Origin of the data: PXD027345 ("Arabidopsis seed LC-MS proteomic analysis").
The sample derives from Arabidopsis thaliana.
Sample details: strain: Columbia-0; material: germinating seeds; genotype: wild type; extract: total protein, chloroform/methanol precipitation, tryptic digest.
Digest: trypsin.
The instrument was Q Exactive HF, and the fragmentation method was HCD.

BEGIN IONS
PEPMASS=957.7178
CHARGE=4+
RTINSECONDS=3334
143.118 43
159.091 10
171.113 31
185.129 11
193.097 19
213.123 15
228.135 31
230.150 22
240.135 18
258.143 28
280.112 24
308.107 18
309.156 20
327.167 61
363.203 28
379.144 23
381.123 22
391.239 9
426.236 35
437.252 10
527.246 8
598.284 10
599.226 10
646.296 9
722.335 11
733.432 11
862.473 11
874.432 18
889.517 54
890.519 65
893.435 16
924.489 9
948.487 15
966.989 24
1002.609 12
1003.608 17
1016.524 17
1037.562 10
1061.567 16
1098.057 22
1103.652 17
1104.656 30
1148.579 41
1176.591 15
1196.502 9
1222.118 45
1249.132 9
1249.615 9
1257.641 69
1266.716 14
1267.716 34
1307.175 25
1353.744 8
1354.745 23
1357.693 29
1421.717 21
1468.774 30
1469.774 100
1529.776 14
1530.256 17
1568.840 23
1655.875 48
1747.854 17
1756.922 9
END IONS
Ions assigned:
* 391.239 = y3 +MLK
* 733.432 = y6 +TLQ
* 862.473 = y7 +E
* 1061.567 = y9 +AQ
* 1176.591 = y10 +D
* 1747.854 = y15
* 874.432 = y15(2+)
* 948.487 = y25(3+)
* 1530.256 = y27(2+) +SE
* 171.113 = b2 +AV
* 228.135 = b3 +G
* 1249.132 = y21-18(2+)
* 1249.615 = y21-17(2+)
* 1196.502 = b12-18
* 143.118 = a2
Match: AVGYC(+57.02)FASEGATVAFTYVK(+58.01)GQEEKDAQETLQMLK
Confidence: very low, 35%
Close rivals: none of these - moderate, 65%